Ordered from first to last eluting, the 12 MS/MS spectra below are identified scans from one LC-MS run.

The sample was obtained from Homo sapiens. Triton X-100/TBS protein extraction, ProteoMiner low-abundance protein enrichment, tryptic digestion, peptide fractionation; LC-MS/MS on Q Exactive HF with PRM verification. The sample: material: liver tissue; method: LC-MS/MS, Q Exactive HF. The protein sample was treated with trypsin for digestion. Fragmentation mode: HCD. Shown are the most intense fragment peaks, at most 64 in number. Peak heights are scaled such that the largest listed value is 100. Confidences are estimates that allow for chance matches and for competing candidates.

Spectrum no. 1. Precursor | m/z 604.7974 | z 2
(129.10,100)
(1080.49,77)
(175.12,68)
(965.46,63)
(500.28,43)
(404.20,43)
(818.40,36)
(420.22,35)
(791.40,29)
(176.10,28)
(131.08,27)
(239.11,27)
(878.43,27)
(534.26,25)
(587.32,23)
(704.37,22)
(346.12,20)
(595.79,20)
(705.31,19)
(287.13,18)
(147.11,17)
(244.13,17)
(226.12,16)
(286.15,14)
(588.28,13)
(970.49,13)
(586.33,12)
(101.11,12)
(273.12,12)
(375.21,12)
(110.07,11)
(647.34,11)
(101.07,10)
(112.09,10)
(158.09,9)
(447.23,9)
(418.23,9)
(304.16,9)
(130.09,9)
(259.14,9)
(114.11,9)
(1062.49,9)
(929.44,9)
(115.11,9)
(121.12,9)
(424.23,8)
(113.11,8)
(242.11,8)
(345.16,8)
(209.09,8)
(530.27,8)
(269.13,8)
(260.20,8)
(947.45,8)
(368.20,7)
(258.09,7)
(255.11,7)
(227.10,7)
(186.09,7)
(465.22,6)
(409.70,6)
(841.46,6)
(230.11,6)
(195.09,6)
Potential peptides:
1) KN(+0.98)SSSGISGSQR: very strong
Precursor mass error: +0.8 ppm | Bonds covered: 9 of 11
Marked peaks: {"101.07": "Q immonium", "101.11": "a1", "112.09": "R-17 immonium", "158.09": "y1-17", "175.12": "y1", "226.12": "b2-18", "227.10": "b2-17", "244.13": "b2", "255.11": "GSQ-18 internal", "273.12": "GSQ internal", "286.15": "y2-17", "447.23": "y4", "534.26": "y5", "595.79": "precursor-18^2", "647.34": "y6", "704.37": "y7", "791.40": "y8", "878.43": "y9", "947.45": "y10-18", "965.46": "y10", "1062.49": "y11-18", "1080.49": "y11"}

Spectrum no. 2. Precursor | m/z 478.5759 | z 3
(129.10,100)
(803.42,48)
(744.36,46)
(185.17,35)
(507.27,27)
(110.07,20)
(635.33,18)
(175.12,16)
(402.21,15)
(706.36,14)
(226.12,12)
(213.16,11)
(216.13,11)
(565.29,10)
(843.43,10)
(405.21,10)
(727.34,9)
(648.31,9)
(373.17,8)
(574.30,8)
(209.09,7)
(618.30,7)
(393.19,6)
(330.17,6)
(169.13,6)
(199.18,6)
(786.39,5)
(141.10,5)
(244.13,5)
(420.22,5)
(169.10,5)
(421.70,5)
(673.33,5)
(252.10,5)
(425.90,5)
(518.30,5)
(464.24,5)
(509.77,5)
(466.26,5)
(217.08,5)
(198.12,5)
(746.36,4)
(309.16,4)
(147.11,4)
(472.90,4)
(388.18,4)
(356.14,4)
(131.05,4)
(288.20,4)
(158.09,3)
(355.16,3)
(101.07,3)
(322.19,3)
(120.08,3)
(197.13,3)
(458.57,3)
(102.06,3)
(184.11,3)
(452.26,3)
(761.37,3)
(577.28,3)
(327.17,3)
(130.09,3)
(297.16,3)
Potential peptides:
1) (+43.01)-DKESKPAQGQFR: very strong
Precursor mass error: -0.0 ppm | Bonds covered: 10 of 11
Marked peaks: {"101.07": "Q immonium", "102.06": "E immonium", "120.08": "F immonium", "131.05": "a1", "158.09": "y1-17", "175.12": "y1", "297.16": "PAQ internal", "322.19": "y2", "388.18": "a3", "402.21": "y7^2", "425.90": "y11^3", "466.26": "y8^2", "472.90": "precursor-17^3", "507.27": "y4", "509.77": "y9^2", "565.29": "y10-18^2", "574.30": "y10^2", "618.30": "y5-17", "635.33": "y5", "706.36": "y6", "786.39": "y7-17", "803.42": "y7"}

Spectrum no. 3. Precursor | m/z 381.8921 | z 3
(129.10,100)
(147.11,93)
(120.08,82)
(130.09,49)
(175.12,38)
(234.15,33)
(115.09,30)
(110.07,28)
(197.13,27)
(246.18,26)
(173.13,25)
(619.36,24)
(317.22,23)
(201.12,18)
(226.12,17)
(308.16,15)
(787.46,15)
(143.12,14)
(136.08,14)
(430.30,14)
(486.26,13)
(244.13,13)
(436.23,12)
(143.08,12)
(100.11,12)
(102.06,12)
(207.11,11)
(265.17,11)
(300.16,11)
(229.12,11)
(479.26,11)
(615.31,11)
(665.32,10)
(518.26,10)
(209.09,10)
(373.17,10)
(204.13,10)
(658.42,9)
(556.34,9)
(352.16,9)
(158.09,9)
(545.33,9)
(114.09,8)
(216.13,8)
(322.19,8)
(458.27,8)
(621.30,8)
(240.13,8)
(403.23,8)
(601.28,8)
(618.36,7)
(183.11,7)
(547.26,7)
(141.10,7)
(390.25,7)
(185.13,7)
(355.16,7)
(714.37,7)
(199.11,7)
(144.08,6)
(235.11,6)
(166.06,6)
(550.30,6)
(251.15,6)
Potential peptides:
1) LDKELDLAVK: very strong
Precursor mass error: -0.2 ppm | Bonds covered: 8 of 9
Marked peaks: {"102.06": "E immonium", "129.10": "y1-18", "130.09": "y1-17", "147.11": "y1", "201.12": "a2", "229.12": "b2", "246.18": "y2", "300.16": "DLA internal", "317.22": "y3", "355.16": "DKE-18 internal", "373.17": "DKE internal", "430.30": "y4", "486.26": "b4", "545.33": "y5", "658.42": "y6", "714.37": "b6", "787.46": "y7"}

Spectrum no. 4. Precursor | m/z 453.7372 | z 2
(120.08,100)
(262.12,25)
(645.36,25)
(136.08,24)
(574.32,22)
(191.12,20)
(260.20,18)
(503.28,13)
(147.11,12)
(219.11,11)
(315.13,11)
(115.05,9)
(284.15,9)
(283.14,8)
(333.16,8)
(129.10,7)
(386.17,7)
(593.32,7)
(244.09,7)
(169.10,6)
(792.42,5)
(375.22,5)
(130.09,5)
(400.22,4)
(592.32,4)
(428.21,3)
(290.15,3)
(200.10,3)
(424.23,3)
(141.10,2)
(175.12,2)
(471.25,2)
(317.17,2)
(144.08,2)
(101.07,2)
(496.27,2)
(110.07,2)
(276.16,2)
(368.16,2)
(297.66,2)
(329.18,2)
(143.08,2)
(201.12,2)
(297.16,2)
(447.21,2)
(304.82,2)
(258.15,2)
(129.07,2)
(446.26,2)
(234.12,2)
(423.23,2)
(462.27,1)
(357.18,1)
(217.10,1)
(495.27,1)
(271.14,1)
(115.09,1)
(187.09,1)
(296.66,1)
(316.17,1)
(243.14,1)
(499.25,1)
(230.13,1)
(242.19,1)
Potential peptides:
1) (+43.01)-AFAAGADIK: very strong
Precursor mass error: -0.9 ppm | Bonds covered: 8 of 8
Marked peaks: {"101.07": "AG-28 internal", "115.05": "b1", "115.09": "AA-28 internal", "120.08": "F immonium", "129.07": "AG internal", "129.10": "y1-18", "130.09": "y1-17", "143.08": "AA internal", "147.11": "y1", "191.12": "FA-28 internal", "200.10": "AAG internal", "219.11": "FA internal", "234.12": "a2", "242.19": "y2-18", "244.09": "GAD internal", "260.20": "y2", "262.12": "b2", "271.14": "AAGA internal", "290.15": "FAA internal", "315.13": "AGAD internal", "333.16": "b3", "357.18": "GADI internal", "375.22": "y3", "446.26": "y4", "503.28": "y5", "574.32": "y6", "645.36": "y7", "792.42": "y8"}

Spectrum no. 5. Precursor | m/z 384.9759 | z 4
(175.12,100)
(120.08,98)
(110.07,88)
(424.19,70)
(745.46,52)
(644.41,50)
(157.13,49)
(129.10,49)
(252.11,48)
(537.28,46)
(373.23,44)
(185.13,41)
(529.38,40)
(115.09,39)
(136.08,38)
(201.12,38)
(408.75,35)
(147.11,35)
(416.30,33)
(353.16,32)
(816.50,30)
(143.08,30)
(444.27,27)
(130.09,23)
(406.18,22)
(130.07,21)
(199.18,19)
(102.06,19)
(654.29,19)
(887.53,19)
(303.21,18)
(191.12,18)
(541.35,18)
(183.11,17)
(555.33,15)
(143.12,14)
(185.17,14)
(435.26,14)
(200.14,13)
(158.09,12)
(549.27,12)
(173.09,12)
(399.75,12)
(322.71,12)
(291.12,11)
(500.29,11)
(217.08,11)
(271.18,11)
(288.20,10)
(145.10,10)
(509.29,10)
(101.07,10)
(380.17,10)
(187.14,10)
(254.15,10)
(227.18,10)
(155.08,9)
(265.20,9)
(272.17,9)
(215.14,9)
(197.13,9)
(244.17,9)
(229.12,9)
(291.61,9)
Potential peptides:
1) HNTALLAATDLLKR: very strong
Precursor mass error: -2.5 ppm | Bonds covered: 12 of 13
Marked peaks: {"110.07": "H immonium", "115.09": "AA-28 internal", "143.08": "AA internal", "145.10": "TA-28 internal", "155.08": "TA-18 internal", "157.13": "AL-28 internal", "158.09": "y1-17", "173.09": "TA internal", "175.12": "y1", "185.13": "AL internal", "199.18": "LL-28 internal", "200.14": "y3-17^2", "201.12": "DL-28 internal", "217.08": "TD internal", "227.18": "LL internal", "229.12": "DL internal", "252.11": "b2", "265.20": "y4^2", "303.21": "y2", "322.71": "y5^2", "353.16": "b3", "373.23": "y6^2", "399.75": "y7-18^2", "406.18": "b4-18", "408.75": "y7^2", "416.30": "y3", "424.19": "b4", "435.26": "y8-18^2", "444.27": "y8^2", "509.29": "a5", "529.38": "y4", "537.28": "b5", "644.41": "y5", "745.46": "y6", "816.50": "y7", "887.53": "y8"}

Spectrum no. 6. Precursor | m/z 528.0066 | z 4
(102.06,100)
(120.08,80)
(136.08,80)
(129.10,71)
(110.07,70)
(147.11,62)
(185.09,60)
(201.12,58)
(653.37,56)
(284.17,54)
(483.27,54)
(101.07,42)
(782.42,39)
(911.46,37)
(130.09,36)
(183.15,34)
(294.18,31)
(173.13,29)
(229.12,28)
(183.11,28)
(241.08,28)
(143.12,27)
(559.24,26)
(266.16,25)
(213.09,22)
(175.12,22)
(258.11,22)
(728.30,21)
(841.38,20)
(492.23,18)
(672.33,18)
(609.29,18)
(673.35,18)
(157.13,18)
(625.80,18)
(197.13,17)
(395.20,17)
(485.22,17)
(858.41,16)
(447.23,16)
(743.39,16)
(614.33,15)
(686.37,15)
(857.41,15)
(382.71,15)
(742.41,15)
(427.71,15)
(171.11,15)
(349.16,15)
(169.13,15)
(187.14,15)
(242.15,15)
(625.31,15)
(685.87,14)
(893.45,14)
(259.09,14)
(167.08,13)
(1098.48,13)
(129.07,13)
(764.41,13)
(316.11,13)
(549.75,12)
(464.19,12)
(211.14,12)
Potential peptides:
1) DPGGHYTLQEVEEGLAQHK picked at isotope +1: strong
Bonds covered: 12 of 18
Marked peaks: {"101.07": "Q immonium", "102.06": "E immonium", "110.07": "H immonium", "129.10": "y1-18", "130.09": "y1-17", "136.08": "Y immonium", "143.12": "GL-28 internal", "147.11": "y1", "171.11": "GL internal", "185.09": "a2", "201.12": "EV-28 internal", "213.09": "b2", "229.12": "EV internal", "241.08": "EE-18 internal", "242.15": "LQ internal", "258.11": "QE internal", "259.09": "EE internal", "266.16": "y2-18", "284.17": "y2", "316.11": "EEG internal", "349.16": "PGGH internal", "382.71": "y7-18^2", "395.20": "y3-17", "447.23": "y8-18^2", "464.19": "b5", "483.27": "y4", "485.22": "b9^2", "549.75": "b10^2", "625.31": "y11-18^2", "625.80": "y11-17^2", "653.37": "y6", "728.30": "b7", "764.41": "y7-18", "782.42": "y7", "841.38": "b8", "893.45": "y8-18", "911.46": "y8", "1098.48": "b10"}

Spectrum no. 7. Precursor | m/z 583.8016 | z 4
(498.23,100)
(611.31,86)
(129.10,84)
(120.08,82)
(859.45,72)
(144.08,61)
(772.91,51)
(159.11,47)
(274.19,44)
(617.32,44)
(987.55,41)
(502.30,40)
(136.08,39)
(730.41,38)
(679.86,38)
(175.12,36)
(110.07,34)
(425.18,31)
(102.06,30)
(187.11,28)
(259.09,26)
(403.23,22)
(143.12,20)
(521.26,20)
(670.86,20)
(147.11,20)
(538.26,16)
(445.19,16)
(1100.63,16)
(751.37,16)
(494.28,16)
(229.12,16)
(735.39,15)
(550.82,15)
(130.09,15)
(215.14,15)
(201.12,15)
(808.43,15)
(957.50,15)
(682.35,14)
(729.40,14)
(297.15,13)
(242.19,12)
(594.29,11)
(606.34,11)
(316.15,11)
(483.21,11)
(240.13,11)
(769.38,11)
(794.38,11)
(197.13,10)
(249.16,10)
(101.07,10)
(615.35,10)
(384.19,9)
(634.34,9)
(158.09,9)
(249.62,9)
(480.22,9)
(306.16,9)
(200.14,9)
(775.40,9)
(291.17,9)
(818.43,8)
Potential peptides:
1) (+42.01)-M(+15.99)VNSNLASVEELKEIDVEVR: strong
Precursor mass error: +6.2 ppm | Bonds covered: 13 of 19
Marked peaks: {"102.06": "E immonium", "158.09": "y1-17", "175.12": "y1", "274.19": "y2", "316.15": "SVE internal", "403.23": "y3", "445.19": "SVEE internal", "494.28": "y8^2", "502.30": "y4", "550.82": "y9^2", "606.34": "y10-18^2", "617.32": "y5", "670.86": "y11-18^2", "679.86": "y11^2", "729.40": "y12^2", "730.41": "y6", "772.91": "y13^2", "808.43": "y14^2", "859.45": "y7", "987.55": "y8", "1100.63": "y9"}

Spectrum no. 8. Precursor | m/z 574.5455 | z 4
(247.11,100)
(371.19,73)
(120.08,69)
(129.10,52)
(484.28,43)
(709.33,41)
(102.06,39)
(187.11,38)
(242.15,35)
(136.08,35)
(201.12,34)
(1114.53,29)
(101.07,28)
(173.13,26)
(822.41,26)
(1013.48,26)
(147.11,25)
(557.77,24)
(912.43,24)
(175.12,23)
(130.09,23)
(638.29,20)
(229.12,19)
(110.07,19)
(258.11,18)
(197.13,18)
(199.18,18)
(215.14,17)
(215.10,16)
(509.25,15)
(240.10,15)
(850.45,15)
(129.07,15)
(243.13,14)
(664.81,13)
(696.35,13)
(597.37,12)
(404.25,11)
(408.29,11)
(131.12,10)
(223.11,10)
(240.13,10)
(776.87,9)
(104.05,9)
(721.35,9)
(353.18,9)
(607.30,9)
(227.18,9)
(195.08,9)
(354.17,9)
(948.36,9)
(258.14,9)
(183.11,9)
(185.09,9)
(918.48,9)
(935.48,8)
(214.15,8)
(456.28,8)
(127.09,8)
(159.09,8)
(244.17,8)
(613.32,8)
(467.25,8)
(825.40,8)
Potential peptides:
1) IQEIIEQLDVTTSEYEKEK: very strong
Precursor mass error: -0.0 ppm | Bonds covered: 14 of 18
Marked peaks: {"101.07": "Q immonium", "102.06": "E immonium", "129.10": "y1-18", "130.09": "y1-17", "136.08": "Y immonium", "147.11": "y1", "214.15": "a2", "242.15": "b2", "258.14": "y2-18", "353.18": "b3-18", "354.17": "b3-17", "371.19": "b3", "404.25": "y3", "456.28": "a4", "467.25": "b4-17", "484.28": "b4", "557.77": "y9^2", "597.37": "b5", "607.30": "y10^2", "664.81": "y11^2", "696.35": "y5", "721.35": "y12^2", "776.87": "y13-17^2", "825.40": "y6", "912.43": "y7", "1013.48": "y8", "1114.53": "y9"}

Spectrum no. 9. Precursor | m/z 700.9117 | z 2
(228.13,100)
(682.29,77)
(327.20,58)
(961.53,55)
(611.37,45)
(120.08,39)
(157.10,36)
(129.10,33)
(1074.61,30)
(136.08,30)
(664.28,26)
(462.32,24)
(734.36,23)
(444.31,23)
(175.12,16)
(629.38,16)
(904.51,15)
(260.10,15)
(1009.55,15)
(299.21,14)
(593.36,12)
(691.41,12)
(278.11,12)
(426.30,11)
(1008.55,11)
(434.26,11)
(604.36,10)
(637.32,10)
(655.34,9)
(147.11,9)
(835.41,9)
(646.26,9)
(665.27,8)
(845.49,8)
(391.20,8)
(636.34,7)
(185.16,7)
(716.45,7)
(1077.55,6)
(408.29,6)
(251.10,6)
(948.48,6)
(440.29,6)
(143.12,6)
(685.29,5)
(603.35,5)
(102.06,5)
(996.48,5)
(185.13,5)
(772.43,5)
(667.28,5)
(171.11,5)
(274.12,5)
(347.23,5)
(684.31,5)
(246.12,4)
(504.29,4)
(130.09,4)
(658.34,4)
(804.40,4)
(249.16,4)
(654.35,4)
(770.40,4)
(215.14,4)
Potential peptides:
1) (+43.01)-IAVIGGGVSGLSSIK: very strong
Precursor mass error: +3.8 ppm | Bonds covered: 9 of 14
Marked peaks: {"129.10": "a1", "130.09": "y1-17", "143.12": "AV-28 internal", "147.11": "y1", "157.10": "b1", "171.11": "AV internal", "228.13": "b2", "299.21": "a3", "327.20": "b3", "347.23": "y3", "434.26": "y4", "440.29": "b4", "604.36": "y6", "904.51": "y10", "961.53": "y11", "1074.61": "y12"}

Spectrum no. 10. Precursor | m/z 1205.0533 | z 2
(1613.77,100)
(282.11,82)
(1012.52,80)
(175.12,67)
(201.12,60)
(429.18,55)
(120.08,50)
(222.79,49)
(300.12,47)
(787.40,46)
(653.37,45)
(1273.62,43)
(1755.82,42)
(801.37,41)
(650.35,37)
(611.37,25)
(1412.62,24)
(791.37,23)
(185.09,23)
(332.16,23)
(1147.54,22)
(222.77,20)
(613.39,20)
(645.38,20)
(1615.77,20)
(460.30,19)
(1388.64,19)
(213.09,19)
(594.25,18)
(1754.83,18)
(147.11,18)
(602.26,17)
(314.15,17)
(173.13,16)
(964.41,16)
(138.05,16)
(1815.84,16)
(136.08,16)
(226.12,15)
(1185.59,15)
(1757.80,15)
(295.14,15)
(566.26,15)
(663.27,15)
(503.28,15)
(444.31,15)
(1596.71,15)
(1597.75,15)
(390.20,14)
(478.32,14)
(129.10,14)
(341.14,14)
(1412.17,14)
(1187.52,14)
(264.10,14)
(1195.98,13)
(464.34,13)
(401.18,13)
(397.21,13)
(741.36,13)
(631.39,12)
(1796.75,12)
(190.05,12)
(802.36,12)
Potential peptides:
1) DPSFFSNPQDFNPQHFLNEK picked at isotope +1: strong
Bonds covered: 12 of 19
Marked peaks: {"120.08": "F immonium", "129.10": "y1-18", "147.11": "y1", "185.09": "a2", "213.09": "b2", "226.12": "PQ internal", "282.11": "b3-18", "295.14": "FF internal", "300.12": "b3", "314.15": "PSF-18 internal", "332.16": "PSF internal", "341.14": "PQD internal", "390.20": "y3", "429.18": "b4-18", "503.28": "y4", "566.26": "a5", "594.25": "b5", "650.35": "y5", "663.27": "b6-18", "787.40": "y6", "1012.52": "y8", "1273.62": "y10", "1388.64": "y11", "1596.71": "y13-17", "1613.77": "y13"}

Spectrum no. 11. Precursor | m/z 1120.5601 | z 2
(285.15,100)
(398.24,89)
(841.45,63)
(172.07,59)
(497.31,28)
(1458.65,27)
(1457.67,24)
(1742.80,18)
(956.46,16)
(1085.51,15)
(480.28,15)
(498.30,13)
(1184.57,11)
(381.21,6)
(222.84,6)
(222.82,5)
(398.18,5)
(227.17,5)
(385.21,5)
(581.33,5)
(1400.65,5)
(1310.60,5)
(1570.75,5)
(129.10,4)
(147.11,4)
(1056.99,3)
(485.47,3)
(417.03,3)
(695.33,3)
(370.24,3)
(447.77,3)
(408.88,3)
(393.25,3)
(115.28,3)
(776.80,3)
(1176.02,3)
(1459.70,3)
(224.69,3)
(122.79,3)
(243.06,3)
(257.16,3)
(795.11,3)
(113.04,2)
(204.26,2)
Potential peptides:
1) (+43.01)-QILVGDIGDTVEDPYTSFVK picked at isotope +1: strong
Bonds covered: 15 of 19
Marked peaks: {"129.10": "y1-18", "147.11": "y1", "172.07": "b1", "227.17": "IL internal", "257.16": "a2", "285.15": "b2", "370.24": "a3", "381.21": "b3-17", "385.21": "LVGD internal", "393.25": "y3", "398.24": "b3", "480.28": "y4", "497.31": "b4", "581.33": "y5", "841.45": "y7", "956.46": "y8", "1085.51": "y9", "1184.57": "y10", "1400.65": "y12", "1457.67": "y13", "1570.75": "y14", "1742.80": "y16"}

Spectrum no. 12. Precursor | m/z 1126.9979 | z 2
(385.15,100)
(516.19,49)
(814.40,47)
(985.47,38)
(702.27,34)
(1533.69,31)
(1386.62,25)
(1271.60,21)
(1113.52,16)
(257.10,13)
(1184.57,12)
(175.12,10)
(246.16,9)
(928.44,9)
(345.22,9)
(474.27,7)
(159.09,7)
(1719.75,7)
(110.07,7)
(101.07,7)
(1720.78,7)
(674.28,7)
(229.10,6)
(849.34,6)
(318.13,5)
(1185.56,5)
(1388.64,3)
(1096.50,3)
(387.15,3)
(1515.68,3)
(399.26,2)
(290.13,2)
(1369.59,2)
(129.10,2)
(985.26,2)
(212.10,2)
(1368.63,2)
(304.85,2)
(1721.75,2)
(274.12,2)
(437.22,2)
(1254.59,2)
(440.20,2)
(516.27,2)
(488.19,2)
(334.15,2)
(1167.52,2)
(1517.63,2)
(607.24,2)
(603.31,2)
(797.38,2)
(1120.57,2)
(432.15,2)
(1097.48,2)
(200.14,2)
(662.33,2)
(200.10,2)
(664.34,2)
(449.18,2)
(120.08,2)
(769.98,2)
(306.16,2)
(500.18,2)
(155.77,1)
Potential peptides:
1) C(+57.02)IQMWFDSAQGNPNEEVAR picked at isotope +1: strong
Bonds covered: 15 of 18
Marked peaks: {"101.07": "Q immonium", "120.08": "F immonium", "159.09": "W immonium", "175.12": "y1", "200.10": "AQ internal", "212.10": "NP internal", "246.16": "y2", "274.12": "b2", "290.13": "MW-28 internal", "306.16": "WF-28 internal", "318.13": "MW internal", "334.15": "WF internal", "345.22": "y3", "385.15": "b3-17", "449.18": "WFD internal", "474.27": "y4", "516.19": "b4-17", "603.31": "y5", "702.27": "b5-17", "797.38": "y7-17", "814.40": "y7", "849.34": "b6-17", "928.44": "y8", "985.47": "y9", "1096.50": "y10-17", "1113.52": "y10", "1184.57": "y11", "1271.60": "y12", "1369.59": "y13-17", "1386.62": "y13", "1515.68": "y14-18", "1517.63": "b13-18", "1533.69": "y14", "1719.75": "y15"}